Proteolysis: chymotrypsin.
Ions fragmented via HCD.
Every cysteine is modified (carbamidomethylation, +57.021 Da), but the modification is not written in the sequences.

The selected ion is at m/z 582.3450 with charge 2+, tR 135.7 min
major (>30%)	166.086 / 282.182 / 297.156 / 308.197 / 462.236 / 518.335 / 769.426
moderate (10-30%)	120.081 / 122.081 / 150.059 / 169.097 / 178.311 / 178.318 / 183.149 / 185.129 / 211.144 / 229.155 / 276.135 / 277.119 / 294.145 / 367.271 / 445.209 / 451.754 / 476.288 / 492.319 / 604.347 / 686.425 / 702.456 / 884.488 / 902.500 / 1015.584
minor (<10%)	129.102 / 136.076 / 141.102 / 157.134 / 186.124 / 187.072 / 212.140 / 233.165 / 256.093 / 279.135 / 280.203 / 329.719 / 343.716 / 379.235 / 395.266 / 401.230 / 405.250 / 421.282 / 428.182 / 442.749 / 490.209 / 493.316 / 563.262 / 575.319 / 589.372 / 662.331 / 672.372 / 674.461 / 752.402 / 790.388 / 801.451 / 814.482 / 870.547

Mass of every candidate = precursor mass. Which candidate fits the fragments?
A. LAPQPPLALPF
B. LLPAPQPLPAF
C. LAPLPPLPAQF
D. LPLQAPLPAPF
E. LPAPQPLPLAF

(C)
b and y ions with a match: 4 for A, 5 for B, 13 for C, 2 for D and 6 for E.

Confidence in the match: almost certain, 99%
Peak annotations: y1 = 166.086; y2 = 294.145; y4 = 462.236; y5 = 575.319; y6 = 672.372; y7 = 769.426; b2 = 185.129; b3 = 282.182; b4 = 395.266; b5 = 492.319; b6 = 589.372; b7 = 702.456; b9 = 870.547; y2-18 = 276.135; y2-17 = 277.119; y4-17 = 445.209; y7-17 = 752.402; a2 = 157.134; a4 = 367.271; a7 = 674.461; internal-PAQ = 297.156; internal-PLP = 308.197; internal-APLP = 379.235; internal-PLPP = 405.250; internal-LPPL = 421.282; internal-PPLPA = 476.288; internal-PLPPL = 518.335; internal-PPLPAQ = 604.347; F immonium = 120.081